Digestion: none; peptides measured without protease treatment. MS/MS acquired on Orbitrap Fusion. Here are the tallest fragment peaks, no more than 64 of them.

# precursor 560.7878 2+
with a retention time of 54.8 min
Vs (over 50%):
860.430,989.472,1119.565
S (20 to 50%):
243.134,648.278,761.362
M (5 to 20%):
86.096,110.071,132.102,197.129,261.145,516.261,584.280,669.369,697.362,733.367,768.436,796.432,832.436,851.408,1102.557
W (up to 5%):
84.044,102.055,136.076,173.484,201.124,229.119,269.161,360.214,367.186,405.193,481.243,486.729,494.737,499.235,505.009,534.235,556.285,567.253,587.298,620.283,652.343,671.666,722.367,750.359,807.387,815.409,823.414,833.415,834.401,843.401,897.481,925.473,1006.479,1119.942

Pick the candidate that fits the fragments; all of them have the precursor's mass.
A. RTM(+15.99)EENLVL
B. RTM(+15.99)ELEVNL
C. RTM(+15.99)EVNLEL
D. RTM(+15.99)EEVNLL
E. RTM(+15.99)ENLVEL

Select E (RTM(+15.99)ENLVEL). Matching the b and y ions to the spectrum gives 4 for A, 4 for B, 6 for C, 4 for D and 9 for E.

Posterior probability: 99%
Annotated peaks: 84.044 is imm. E-H2O, 86.096 is imm. L/I, 102.055 is imm. E, 132.102 is y1, 201.124 is internal-VE-CO, 229.119 is internal-VE, 243.134 is y2-H2O, 261.145 is y2, 360.214 is y3, 405.193 is b3, 486.729 is b8-NH3 2+, 534.235 is b4, 584.280 is b5-CH4SO, 620.283 is a5, 648.278 is b5, 697.362 is b6-CH4SO, 733.367 is a6, 761.362 is b6, 796.432 is b7-CH4SO, 832.436 is a7, 843.401 is b7-NH3, 860.430 is b7, 925.473 is b8-CH4SO, 989.472 is b8
Probably mixed in: RMIDAYTHL/2 at m/z 560.29, with 269.161 is y2, 516.261 is b4, 587.298 is b5, 750.359 is b6, 851.408 is b7